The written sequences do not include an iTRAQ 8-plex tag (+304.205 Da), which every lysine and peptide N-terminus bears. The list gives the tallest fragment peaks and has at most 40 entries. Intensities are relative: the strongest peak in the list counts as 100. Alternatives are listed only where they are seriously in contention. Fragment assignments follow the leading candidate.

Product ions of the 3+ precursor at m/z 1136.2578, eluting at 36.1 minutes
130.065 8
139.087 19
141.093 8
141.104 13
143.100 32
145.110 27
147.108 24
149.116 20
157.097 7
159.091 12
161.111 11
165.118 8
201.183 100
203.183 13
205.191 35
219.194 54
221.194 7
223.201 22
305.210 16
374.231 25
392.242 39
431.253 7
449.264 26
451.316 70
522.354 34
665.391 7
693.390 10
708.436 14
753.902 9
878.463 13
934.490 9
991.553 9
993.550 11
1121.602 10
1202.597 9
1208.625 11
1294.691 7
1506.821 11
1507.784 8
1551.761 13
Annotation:
* 451.316 = y1 +K
* 522.354 = y2 +A
* 708.436 = y3 +W
* 993.550 = y6 +GNN
* 1121.602 = y8 +GA
* 1208.625 = y9 +S
* 392.242 = b1 +S
* 449.264 = b2 +G
* 693.390 = b4 +PF
* 878.463 = b6 +GQ
* 991.553 = b7 +L
* 1506.821 = b11
* 753.902 = b11²⁺
* 431.253 = b2-H2O
* 665.391 = a4
* 159.091 = Imm-W
* 305.210 = tag ion
Best match: SGPFGQLFRPDNFVFGQSGAGNNWAK - low; alternatively SGPFGQIFRPDNFVFGQSGAGNNWAK - low
Mass alone cannot separate the I and L versions.

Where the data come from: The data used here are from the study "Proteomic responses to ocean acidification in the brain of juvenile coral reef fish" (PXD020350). The material is from Acanthochromis polyacanthus. Proteolysis was carried out with trypsin. The mass spectrometer was Q Exactive HF.